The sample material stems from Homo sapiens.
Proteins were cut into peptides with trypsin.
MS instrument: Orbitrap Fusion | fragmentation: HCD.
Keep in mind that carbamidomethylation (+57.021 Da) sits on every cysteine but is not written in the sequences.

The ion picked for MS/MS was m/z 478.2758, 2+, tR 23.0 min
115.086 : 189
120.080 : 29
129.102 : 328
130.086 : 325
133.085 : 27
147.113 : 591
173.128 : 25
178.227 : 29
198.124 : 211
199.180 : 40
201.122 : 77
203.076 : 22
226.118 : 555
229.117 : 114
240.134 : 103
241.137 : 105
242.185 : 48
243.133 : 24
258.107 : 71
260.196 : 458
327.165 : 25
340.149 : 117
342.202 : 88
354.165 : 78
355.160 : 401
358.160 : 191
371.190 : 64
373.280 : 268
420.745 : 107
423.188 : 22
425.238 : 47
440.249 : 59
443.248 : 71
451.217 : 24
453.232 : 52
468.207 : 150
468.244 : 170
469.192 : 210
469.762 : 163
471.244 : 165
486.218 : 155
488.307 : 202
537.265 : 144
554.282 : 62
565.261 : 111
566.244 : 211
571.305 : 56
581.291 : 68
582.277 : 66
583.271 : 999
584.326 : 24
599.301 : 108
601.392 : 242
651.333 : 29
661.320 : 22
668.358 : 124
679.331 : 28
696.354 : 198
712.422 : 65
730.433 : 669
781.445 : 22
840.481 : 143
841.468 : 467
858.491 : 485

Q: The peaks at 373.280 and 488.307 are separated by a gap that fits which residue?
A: gap=115.027; residue=aspartate (D); residue mass=115.027

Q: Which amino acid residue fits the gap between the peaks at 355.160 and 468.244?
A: Measured gap 113.084 versus residue mass 113.084: a match to leucine or isoleucine (L/I).

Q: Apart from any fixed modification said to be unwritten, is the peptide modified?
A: Nope.

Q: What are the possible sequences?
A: EQPLDLIK
Assignment confidence: 95%

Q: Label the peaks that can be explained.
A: 129.102 [y1-H2O]; 130.086 [y1-NH3]; 147.113 [y1]; 198.124 [internal QP-CO]; 201.122 [internal LD-CO]; 226.118 [internal QP]; 229.117 [internal LD]; 242.185 [y2-H2O]; 258.107 [b2]; 260.196 [y2]; 327.165 [a3]; 342.202 [internal LDL]; 355.160 [b3]; 373.280 [y3]; 440.249 [a4]; 451.217 [b4-NH3]; 468.244 [b4]; 469.762 [parent-NH3++]; 488.307 [y4]; 565.261 [b5-H2O]; 566.244 [b5-NH3]; 583.271 [b5]; 601.392 [y5]; 668.358 [a6]; 679.331 [b6-NH3]; 696.354 [b6]

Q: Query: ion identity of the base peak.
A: m/z 583.271 is assigned as b5, that is, the first 5 residues (EQPLD), charge 1+.

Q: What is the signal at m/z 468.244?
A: The signal at m/z 468.244 is annotated b4: the first 4 residues (EQPL), charge 1+.

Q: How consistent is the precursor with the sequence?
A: Theoretical m/z 478.2766; mass error -1.6 ppm.